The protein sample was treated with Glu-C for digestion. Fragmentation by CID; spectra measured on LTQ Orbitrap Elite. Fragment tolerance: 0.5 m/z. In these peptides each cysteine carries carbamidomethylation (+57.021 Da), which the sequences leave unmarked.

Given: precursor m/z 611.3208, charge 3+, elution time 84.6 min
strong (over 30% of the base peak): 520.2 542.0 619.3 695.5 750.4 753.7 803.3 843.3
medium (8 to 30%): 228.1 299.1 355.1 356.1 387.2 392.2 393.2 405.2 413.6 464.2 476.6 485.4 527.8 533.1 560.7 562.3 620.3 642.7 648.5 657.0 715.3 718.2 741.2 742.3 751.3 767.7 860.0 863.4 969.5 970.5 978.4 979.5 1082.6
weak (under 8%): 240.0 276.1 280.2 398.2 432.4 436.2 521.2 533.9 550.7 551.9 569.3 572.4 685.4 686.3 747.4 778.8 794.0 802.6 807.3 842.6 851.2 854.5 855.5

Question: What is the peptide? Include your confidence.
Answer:
1) INAVKNTLDLMVDEKE, firm

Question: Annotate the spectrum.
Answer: 276.1 is y2, 405.2 is y3, 520.2 is y4, 619.3 is y5, 750.4 is y6, 863.4 is y7, 432.4 is y7++, 978.4 is y8, 718.2 is y12++, 767.7 is y13++, 803.3 is y14++, 860.0 is y15++, 228.1 is b2, 299.1 is b3, 398.2 is b4, 854.5 is b8, 969.5 is b9, 485.4 is b9++, 1082.6 is b10, 542.0 is b10++, 657.0 is b12++, 778.8 is b14++, 843.3 is b15++, 562.3 is b15+++, 387.2 is y3-H2O, 794.0 is y14-H2O++, 533.1 is b10-H2O++, 521.2 is y4 M+1, 620.3 is y5 M+1, 751.3 is y6 M+1, 970.5 is b9 M+1, 979.5 is y8 M+1

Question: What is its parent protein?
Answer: Dihydroxy-acid dehydratase, mitochondrial (SPAC17G8.06c, Q10318), residues 543 to 558.

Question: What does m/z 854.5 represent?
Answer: For m/z 854.5, the assignment is b8: the first 8 residues (INAVKNTL), charge 1+.

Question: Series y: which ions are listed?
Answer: y2, y3, y4, y5, y6, y7, y8, y12, y13, y14 and y15.